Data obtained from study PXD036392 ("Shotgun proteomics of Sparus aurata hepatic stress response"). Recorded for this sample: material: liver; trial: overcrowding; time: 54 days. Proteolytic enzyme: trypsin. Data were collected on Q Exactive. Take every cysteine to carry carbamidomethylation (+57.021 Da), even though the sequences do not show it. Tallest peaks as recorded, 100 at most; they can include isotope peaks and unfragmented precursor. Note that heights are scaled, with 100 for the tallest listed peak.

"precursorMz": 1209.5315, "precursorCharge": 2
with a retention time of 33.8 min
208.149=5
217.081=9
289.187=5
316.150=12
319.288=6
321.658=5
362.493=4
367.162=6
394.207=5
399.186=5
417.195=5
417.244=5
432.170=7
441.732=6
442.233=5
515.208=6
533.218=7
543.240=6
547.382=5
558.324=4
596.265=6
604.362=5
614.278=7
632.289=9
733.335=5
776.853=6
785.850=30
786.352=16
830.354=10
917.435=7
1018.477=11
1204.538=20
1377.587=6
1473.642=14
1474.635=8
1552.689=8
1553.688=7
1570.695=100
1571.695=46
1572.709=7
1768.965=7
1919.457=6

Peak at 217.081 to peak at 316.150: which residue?
Measured gap 99.069 versus residue mass 99.068: a match to valine (V).

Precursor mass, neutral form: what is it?
2417.048 Da, calculated as (m/z − 1.00728) × 2.

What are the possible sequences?
1. SEVTSGATDPPGDGETGENAEQAAK [near certain, 99%]

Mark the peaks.
1570.695	y16
1571.695	y16 isotope
785.850	y16^2
1204.538	y12
786.352	y16^2 isotope
1473.642	y15
316.150	b3
1018.477	y10
830.354	b9-H2O
217.081	b2
632.289	b7
1474.635	y15 isotope
1552.689	y16-H2O
917.435	y9
1553.688	y16-H2O isotope
1572.709	y16 2nd isotope
614.278	b7-H2O
543.240	b6-H2O
367.162	internal-DPPG
399.186	b4-H2O
289.187	y3
733.335	b8
417.244	y4
417.195	b4